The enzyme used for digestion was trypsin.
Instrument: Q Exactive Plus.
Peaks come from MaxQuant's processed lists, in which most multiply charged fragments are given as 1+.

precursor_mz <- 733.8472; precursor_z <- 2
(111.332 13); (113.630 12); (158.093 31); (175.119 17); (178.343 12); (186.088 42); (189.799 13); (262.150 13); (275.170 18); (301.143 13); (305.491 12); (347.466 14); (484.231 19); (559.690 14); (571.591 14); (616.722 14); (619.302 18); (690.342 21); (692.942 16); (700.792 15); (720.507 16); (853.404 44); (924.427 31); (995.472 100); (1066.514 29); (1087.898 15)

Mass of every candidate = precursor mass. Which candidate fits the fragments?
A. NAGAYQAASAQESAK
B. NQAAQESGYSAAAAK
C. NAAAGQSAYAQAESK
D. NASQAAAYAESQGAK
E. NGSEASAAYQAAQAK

Final answer: D, NASQAAAYAESQGAK. Count the b and y ions that match: 1 for A, 0 for B, 1 for C, 8 for D and 0 for E.

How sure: high, 99%
Marked peaks: 158.09 = a2+, 186.09 = b2+, 275.17 = y3+, 619.30 = y6+, 690.34 = y7+, 853.40 = y8+, 924.43 = y9+, 995.47 = y10+, 1066.51 = y11+